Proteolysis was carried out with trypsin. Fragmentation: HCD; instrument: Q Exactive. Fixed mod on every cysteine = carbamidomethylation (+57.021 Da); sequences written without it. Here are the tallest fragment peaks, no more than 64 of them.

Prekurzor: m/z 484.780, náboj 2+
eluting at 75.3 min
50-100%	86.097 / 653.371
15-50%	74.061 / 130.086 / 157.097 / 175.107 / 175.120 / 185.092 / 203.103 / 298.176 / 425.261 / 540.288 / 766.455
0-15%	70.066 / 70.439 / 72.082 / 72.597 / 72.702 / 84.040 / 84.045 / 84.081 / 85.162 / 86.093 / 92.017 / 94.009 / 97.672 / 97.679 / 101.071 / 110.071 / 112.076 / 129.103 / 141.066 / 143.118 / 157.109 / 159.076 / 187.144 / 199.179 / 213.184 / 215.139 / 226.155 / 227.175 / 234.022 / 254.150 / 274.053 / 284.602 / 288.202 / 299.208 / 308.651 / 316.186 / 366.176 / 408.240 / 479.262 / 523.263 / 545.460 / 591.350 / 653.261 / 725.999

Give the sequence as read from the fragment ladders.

With m/z 484.780 and charge 2+, the precursor has a neutral mass of 967.545 Da.

Series: y; read from: C-terminus; start: water plus a proton (19.018):
y1 175.120: +156.102 = R
y2 288.202: +113.082 = L/I
y3 425.261: +137.059 = H
y4 540.288: +115.027 = D
y5 653.371: +113.083 = L/I
y6 766.455: +113.084 = L/I
The whole peptide (MH+) lies 202.10 above the last y ion, matching possibly T + T

Reading from the N-terminal end, the b series starts at a proton (1.007):
b2 203.103: +202.096 = a gap consistent with A + M, or T + T
b3 316.186: +113.083 = L/I

Together the steps give (202.096 Da)LLDHLR, with each open stretch written as its mass. Mass does not tell L from I, so L stands for either.

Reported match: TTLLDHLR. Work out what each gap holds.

Gap 202.096 -> TT (202.095)
Total: 967.545 Da calculated, 967.545 Da from the precursor.

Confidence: firm
Marked peaks: a1 (74.061), immonium L/I (86.097), immonium H (110.071), y1-H2O (157.109), a2 (175.107), y1 (175.120), b2-H2O (185.092), int. TL-CO (187.144), int. LL-CO (199.179), b2 (203.103), int. TL (215.139), int. LL (227.175), y2 (288.202), b3-H2O (298.176), b3 (316.186), int. LDH (366.176), y3 (425.261), int. LLDH (479.262), y4-NH3 (523.263), y4 (540.288), y5 (653.371), y6 (766.455)